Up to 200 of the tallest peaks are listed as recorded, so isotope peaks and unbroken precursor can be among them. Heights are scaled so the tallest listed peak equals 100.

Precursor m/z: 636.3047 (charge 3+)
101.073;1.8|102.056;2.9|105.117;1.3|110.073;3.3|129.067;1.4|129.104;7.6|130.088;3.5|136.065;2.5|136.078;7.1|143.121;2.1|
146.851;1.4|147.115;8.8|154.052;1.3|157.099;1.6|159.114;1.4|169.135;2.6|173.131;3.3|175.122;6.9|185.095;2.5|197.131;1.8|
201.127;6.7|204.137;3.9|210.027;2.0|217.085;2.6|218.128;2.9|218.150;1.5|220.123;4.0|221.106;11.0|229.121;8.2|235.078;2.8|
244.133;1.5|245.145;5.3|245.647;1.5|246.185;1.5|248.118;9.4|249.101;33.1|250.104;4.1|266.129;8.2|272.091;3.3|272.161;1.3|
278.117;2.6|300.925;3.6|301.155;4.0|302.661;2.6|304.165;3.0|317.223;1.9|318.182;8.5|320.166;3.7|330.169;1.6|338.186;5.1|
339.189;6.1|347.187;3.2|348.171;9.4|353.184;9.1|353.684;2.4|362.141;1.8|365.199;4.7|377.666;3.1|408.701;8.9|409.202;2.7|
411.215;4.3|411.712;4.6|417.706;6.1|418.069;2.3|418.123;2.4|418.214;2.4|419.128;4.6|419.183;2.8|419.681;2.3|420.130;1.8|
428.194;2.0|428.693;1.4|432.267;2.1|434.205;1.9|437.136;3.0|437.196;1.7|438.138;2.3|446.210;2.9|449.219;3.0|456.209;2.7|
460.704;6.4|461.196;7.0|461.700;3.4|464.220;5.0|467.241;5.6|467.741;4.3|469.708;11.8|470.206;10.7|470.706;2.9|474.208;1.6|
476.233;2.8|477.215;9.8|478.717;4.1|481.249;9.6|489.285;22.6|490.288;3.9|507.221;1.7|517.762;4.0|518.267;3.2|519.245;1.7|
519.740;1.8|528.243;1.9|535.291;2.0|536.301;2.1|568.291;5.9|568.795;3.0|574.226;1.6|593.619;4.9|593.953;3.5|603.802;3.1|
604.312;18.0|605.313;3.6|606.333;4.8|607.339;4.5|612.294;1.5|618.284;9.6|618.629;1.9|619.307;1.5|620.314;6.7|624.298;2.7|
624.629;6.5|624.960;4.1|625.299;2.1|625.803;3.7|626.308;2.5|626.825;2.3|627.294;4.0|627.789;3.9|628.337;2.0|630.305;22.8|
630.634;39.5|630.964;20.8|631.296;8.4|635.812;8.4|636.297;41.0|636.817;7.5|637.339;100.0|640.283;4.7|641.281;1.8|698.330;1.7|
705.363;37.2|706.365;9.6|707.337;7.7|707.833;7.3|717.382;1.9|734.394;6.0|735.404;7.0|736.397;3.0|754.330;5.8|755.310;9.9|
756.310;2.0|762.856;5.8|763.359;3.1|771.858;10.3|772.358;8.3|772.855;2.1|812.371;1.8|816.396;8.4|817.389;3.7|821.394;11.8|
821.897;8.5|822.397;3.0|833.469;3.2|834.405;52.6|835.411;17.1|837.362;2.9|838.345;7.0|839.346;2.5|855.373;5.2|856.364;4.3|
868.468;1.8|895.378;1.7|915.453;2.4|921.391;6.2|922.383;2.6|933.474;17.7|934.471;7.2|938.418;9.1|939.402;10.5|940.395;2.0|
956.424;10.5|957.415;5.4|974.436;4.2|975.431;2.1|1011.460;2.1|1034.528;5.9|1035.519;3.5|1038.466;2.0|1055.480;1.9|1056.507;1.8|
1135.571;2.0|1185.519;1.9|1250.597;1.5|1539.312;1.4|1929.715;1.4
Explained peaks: 101.073 a1, 102.056 imm(E), 110.073 imm(H), 136.078 imm(Y), 173.131 internal-TV-CO, 175.122 y1, 201.127 internal-TV, 217.085 internal-DT, 229.121 internal-VE, 245.145 y4++, 245.647 y4++ M+1, 248.118 b2-H2O, 249.101 b2-NH3, 250.104 b2-NH3 M+1, 266.129 b2, 301.155 internal-DGK, 302.661 y5++, 304.165 y2, 330.169 internal-TVE, 347.187 b3-H2O, 348.171 b3-NH3, 353.184 y6++, 353.684 y6++ M+1, 365.199 b3, 377.666 b6-H2O++, 408.701 y7-H2O++, 409.202 y7-H2O++ M+1, 417.706 y7++, 428.194 b7-H2O++, 428.693 b7-H2O++ M+1, 432.267 y3, 437.196 b7++, 467.241 y8++, 467.741 y8++ M+1, 476.233 b4-H2O, 477.215 b4-NH3, 478.717 b8-H2O++, 489.285 y4, 490.288 y4 M+1, 517.762 y9++, 518.267 y9++ M+1, 568.291 y10++, 568.795 y10++ M+1, 593.619 y15+++, 593.953 y15+++ M+1, 604.312 y5, 605.313 y5 M+1, 625.803 y11++, 626.308 y11++ M+1, 630.305 precursor-H2O+++, 630.634 precursor-NH3+++, 630.964 precursor-NH3+++ M+1, 631.296 precursor-NH3+++ M+2, 640.283 b5-NH3, 641.281 b5-NH3 M+1, 698.330 y12-H2O++, 705.363 y6, 706.365 y6 M+1, 707.337 y12++, 707.833 y12++ M+1, 754.330 b6-H2O, 755.310 b6-NH3, 756.310 b6-NH3 M+1, 762.856 y13-H2O++, 763.359 y13-H2O++ M+1, 771.858 y13++, 772.358 y13++ M+1, 772.855 y13++ M+2, 816.396 y7-H2O, 821.394 y14++, 821.897 y14++ M+1, 822.397 y14++ M+2, 834.405 y7, 835.411 y7 M+1, 855.373 b7-H2O, 856.364 b7-NH3, 933.474 y8, 934.471 y8 M+1, 956.424 b8-H2O, 957.415 b8-NH3, 974.436 b8, 975.431 b8 M+1, 1034.528 y9, 1135.571 y10, 1185.519 b10-NH3, 1250.597 y11
Best match: QHVEYDTTVETDGKER (prob. 0.99)
Cleavages seen: 15 of 15
Observed mass: 1905.892 Da
Residues whose order the peaks leave open: none
Looks chimeric with: DSSM[+15.9949]VQAAM[+15.9949]AVK (2+, m/z 635.30): 147.115 y1, 246.185 y2, 317.223 y3, 437.136 b4, 606.333 y6, 734.394 y7, 833.469 y8

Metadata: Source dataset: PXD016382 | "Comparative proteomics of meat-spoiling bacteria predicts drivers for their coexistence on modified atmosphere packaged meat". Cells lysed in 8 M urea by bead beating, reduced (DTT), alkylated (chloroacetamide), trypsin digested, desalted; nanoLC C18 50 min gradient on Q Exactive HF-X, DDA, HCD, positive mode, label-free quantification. Conditions of this sample: material: bacterial cells; medium: meat simulation medium; time: exponential growth phase. The enzyme used for digestion was trypsin. The instrument was Q Exactive HF-X, and the fragmentation method was HCD.